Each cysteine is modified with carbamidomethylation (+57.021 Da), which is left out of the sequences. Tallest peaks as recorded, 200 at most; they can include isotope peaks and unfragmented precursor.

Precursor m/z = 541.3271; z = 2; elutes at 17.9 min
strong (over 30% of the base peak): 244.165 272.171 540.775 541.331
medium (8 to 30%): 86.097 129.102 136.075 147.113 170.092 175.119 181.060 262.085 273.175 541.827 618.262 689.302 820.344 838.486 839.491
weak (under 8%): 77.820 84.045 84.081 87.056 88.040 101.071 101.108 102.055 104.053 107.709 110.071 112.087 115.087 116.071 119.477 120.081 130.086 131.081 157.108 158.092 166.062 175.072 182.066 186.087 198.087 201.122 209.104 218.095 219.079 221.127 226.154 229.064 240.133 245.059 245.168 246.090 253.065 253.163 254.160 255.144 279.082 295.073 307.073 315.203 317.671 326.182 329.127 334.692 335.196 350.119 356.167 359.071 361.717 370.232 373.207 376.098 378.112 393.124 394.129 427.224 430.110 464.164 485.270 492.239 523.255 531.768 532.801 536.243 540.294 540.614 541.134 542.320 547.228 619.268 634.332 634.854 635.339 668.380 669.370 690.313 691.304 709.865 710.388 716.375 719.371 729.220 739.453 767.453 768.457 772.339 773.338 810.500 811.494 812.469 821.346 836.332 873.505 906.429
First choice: IRGVNQVAPK (highly likely)
Formula: C47H84N16O13
Precursor error: -0.7 ppm
Explained intensity: 25%
Cleavages seen: 5 of 9
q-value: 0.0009
From protein: Large ribosomal subunit protein uL30 (100122272, A0A7M7QV56)
Position in protein: 115-124
Protein's organism: Nasonia vitripennis
Observed mass: 1080.640 Da
Peaks accounted for:
  147.113 y(1)
  244.165 y(2)
  315.203 y(3)
  812.469 y(8)
  668.380 b(6)
  334.692 b(6)++
  767.453 b(7)
  838.486 b(8)
  129.102 y(1)-H2O
  130.086 y(1)-NH3
  226.154 y(2)-H2O
  253.163 b(2)-NH3
  326.182 b(6)-NH3++
  739.453 a(7)
  84.045 imm. Q-NH3
  84.081 imm. K-NH3
  86.097 imm. L/I
  87.056 imm. N
  101.071 imm. Q
  101.108 imm. K
  112.087 imm. R-NH3
  245.168 y(2) iso1
  335.196 b(6)++ iso1
  768.457 b(7) iso1
  839.491 b(8) iso1
Likely interfering peptide: NM(ox)MAACDPR/2 at m/z 541.21, with y(1) 175.119, b(2) 262.085, y(2) 272.171, b(3) 393.124, b(4) 464.164, y(4) 547.228, y(5) 618.262, y(6) 689.302, y(7) 820.344

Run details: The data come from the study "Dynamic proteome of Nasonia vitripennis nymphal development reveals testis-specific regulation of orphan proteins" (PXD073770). The analysed material came from Nasonia vitripennis. The protease used was trypsin. Instrument used: Q Exactive HF.